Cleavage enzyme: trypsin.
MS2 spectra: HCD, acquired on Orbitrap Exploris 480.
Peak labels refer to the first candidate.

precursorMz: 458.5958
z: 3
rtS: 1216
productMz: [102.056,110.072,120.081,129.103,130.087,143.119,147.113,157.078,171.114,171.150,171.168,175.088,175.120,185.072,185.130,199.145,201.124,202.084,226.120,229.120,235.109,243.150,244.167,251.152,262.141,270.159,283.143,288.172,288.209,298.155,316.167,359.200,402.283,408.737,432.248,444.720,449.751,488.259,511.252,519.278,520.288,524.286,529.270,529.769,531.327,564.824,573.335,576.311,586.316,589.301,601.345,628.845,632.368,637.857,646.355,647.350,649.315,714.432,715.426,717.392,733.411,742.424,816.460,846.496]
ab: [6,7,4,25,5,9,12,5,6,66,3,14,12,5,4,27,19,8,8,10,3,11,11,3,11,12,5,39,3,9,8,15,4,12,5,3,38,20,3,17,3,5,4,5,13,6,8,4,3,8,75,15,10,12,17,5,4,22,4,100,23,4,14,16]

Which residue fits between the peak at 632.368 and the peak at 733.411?
Between the peaks lies a gap of 101.043, matching threonine (T), for which the residue mass is 101.048.

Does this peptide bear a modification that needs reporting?
No, there is none to report.

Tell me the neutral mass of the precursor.
1372.766 Da, which is the difference m/z − 1.00728 multiplied by 3.

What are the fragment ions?
y1 (147.113), y2 (262.141), y4 (432.248), y5 (519.278), y6 (632.368), y7 (733.411), y8 (846.496), y11++ (573.335), y12++ (637.857), b2 (229.120), b7 (742.424), y1-H2O (129.103), y1-NH3 (130.087), y11-NH3++ (564.824), y12-H2O++ (628.845), b5-NH3 (511.252), a2 (201.124), immonium E (102.056)

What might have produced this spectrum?
VEGNKLTLSGIDK
Conf.: 0.99

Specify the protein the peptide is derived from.
Large ribosomal subunit protein uL6 (rplF, A0A4P6HSQ8, Solidesulfovibrio carbinolicus), residues 125 to 137.